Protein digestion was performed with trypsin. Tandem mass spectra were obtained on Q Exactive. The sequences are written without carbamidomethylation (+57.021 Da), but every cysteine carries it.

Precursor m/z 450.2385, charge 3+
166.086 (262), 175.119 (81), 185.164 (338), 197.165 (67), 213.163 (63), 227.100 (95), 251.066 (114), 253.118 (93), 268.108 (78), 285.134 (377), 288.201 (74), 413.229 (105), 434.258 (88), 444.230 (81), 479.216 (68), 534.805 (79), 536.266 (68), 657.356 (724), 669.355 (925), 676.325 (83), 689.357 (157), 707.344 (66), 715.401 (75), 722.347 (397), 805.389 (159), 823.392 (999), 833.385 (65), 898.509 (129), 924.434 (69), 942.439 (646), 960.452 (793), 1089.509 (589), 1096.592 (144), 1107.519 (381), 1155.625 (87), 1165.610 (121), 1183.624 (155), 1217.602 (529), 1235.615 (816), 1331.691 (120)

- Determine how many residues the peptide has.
  11 residues long.

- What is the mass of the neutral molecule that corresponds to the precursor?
  By the relation M = (m/z − 1.00728) × 3, M is 1347.694 Da.

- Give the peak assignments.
  166.086 is y(1) | 227.100 is int(PE) | 253.118 is y(2) | 285.134 is int(FH) | 413.229 is int(KFH) | 444.230 is parent-H2O^3+ | 479.216 is y(4) | 722.347 is y(6) | 805.389 is y(7)-H2O | 823.392 is y(7) | 942.439 is y(8)-H2O | 960.452 is y(8) | 1089.509 is y(9)-H2O | 1096.592 is b(9) | 1107.519 is y(9) | 1155.625 is a(10) | 1165.610 is b(10)-H2O | 1183.624 is b(10) | 1217.602 is y(10)-H2O | 1235.615 is y(10)

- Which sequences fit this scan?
  LKFHTSRPESF
Reliability: secure

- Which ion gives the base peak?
  The annotation at m/z 823.392 is y(7), which stands for the last 7 residues (TSRPESF), charge 1+.

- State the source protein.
  Laminin subunit gamma-3 (LAMC3, Q9Y6N6), residues 135 to 145; number of other genes with the same peptide: 1.

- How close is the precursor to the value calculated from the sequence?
  From the calculated m/z, 450.2385, an error of +0.1 ppm follows.